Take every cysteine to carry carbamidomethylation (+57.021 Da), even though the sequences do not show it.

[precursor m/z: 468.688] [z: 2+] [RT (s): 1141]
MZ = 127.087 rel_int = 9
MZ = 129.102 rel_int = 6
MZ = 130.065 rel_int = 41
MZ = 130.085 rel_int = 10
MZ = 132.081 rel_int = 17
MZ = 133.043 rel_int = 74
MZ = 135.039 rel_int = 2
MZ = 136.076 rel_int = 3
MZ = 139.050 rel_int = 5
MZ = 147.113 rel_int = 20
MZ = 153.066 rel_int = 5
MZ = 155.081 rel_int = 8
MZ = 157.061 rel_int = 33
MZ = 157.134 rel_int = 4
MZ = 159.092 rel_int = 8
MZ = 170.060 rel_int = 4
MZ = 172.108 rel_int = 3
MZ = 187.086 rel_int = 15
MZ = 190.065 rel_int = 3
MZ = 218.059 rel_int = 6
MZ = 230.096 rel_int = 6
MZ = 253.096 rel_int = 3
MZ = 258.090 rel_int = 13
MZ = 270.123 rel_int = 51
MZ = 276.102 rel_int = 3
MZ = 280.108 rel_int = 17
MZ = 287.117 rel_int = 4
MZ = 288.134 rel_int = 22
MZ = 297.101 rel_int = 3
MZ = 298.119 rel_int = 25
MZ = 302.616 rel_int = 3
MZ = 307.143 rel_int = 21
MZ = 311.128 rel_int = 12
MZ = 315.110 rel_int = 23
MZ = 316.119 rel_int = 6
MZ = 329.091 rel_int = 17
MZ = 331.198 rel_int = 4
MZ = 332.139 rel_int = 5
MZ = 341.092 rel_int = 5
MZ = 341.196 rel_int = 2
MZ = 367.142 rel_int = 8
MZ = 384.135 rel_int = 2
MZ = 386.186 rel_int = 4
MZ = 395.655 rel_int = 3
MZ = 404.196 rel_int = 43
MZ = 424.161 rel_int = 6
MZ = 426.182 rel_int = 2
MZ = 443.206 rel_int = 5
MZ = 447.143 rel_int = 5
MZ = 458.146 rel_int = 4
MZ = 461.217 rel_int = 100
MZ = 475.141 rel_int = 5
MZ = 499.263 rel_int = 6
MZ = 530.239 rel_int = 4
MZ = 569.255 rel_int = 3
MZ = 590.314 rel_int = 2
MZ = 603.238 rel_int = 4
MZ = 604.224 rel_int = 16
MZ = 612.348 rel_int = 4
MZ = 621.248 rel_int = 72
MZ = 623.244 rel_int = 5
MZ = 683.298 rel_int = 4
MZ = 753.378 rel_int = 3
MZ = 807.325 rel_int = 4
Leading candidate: EWCGPCK
Certainty: confident
Modifications: only the fixed ones | Calculated mass: 935.3630 Da | Cleavages seen: 6 of 6 | From protein: Thioredoxin 1 (trxA, P0AA27) | Location: 31-37 | Peptide ends: one end was not made by the enzyme | Residues whose order the peaks leave open: none
Ions assigned:
| m/z | ion |
|---|---|
| 127.09 | int GP-28 |
| 129.10 | y1-18 |
| 130.09 | y1-17 |
| 133.04 | immonium C(cam) |
| 147.11 | y1 |
| 155.08 | int GP |
| 159.09 | immonium W |
| 190.07 | int CG-28 |
| 218.06 | int CG |
| 230.10 | int PC-28 |
| 258.09 | int PC |
| 288.13 | a2 |
| 298.12 | b2-18 |
| 302.62 | y5-17^2+ |
| 307.14 | y2 |
| 311.13 | y5^2+ |
| 315.11 | int CGP |
| 386.19 | y3-18 |
| 395.66 | y6-17^2+ |
| 404.20 | y3 |
| 443.21 | y4-18 |
| 458.15 | b3-18 |
| 461.22 | y4 |
| 475.14 | int CGPC |
| 604.22 | y5-17 |
| 621.25 | y5 |
| 807.33 | y6 |

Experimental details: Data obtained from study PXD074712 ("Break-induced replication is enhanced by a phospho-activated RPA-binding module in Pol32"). Species listed for the study: Escherichia coli and Saccharomyces cerevisiae. Experimental condition: material: recombinant Trx-Pol32 RBM (aa 248-264) fusion protein expressed in E. coli; treatment: in vitro kinase reaction with TAP-tagged Rim11. Proteolytic enzyme: trypsin. The fragmentation method was HCD, and the measurements were made on Orbitrap Exploris 480.